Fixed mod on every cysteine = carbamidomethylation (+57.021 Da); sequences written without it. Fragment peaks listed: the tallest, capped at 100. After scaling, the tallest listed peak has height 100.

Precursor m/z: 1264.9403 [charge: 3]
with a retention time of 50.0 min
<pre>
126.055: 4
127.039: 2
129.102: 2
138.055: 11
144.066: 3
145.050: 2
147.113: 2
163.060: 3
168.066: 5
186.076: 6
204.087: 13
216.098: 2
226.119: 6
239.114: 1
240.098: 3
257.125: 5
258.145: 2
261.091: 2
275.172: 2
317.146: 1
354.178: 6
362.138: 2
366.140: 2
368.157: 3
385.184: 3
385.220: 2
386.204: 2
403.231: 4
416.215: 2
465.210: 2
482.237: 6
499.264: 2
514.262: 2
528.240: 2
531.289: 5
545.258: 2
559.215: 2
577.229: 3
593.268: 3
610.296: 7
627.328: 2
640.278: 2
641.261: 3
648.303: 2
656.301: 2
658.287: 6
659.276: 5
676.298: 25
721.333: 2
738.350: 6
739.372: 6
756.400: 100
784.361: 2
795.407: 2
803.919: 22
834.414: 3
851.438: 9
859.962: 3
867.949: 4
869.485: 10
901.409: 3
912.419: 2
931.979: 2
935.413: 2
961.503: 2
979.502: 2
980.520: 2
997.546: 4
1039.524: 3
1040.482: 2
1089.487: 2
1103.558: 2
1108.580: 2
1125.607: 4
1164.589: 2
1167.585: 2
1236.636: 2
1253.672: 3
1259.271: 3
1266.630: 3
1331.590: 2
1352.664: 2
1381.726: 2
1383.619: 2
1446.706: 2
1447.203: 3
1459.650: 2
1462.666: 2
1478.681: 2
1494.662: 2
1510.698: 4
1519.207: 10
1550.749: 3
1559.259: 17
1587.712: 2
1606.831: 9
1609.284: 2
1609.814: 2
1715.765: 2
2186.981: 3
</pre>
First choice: METTNVPQSTNQQQQSQQQPQQQQQIPQQQQK
Estimated probability: 0.99
Modifications: none
Elemental formula: C153H250N52O59S
Calculated monoisotopic mass: 3791.7881 Da
Error: +2.9 ppm
Share of listed intensity explained: 73%
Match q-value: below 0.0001
Precursor neutral mass: 3791.799 Da
Order not shown by the fragments: M1-E2, T4-N5, P7-Q8, S9-T10, N11-Q12, S16-Q17, P20-Q21, P27-Q28
Labelled peaks:
- 756.400: y6+
- 676.298: b6+
- 803.919: y13++
- 1559.259: y26++
- 869.485: y7+
- 1606.831: y13+
- 610.296: PQQQQ internal
- 658.287: b6-H2O+
- 482.237: QQQP internal
- 354.178: QQP internal
- 739.372: y6-NH3+
- 226.119: PQ internal
- 738.350: PQQQQQ internal
- 659.276: b6-NH3+
- 257.125: QQ internal
- 531.289: y4+
- 997.546: y8+
- 1125.607: y9+
- 403.231: y3+
- 867.949: y14++
- 2186.981: b19+
- 1447.203: y24++ isotope
- 1253.672: y10+
- 1550.749: y26-NH3++
- 577.229: b5+
- 1259.271: p-NH3+++
- 901.409: b8+
- 1039.524: y17++
- 385.184: QQQ internal
- 261.091: b2+
- 385.220: y3-H2O+
- 275.172: y2+
- 514.262: y4-NH3+
- 1381.726: y11+
- 416.215: TTNV internal
- 648.303: a6+
- 386.204: y3-NH3+
- 1108.580: y9-NH3+
- 931.979: y15++
- 147.113: y1+
- 216.098: TN internal
- 980.520: y8-NH3+
- 559.215: b5-H2O+
- 795.407: y13-NH3++
- 1331.590: b12+
- 656.301: PQSTNQ internal
- 1103.558: y18++
- 1236.636: y10-NH3+
- 1352.664: y22++
- 1459.650: b13+
- 528.240: PQSTN internal
- 1446.706: y24++
- 258.145: y2-NH3+
- 1715.765: b15+
- 129.102: y1-H2O+
- 1089.487: b10+
- 1167.585: y19++
- 362.138: b3+
- 627.328: y10++
- 1587.712: b14+
- 317.146: TTN internal

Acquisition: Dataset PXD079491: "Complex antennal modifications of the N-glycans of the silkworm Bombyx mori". Material from Bombyx mori was analysed. Silkworm proteins, HILIC-enriched and trypsin-digested in solution (or gel bands in-gel digested), run on an Ultimate 3000 nano-HPLC with PepMap precolumn and a Q Exactive HF by LC-MS/MS. Experimental condition: extract: HILIC glycopeptide enrichment, trypsin in-solution digest. Enzyme: trypsin. Fragment spectra were generated by HCD and measured on Q Exactive HF.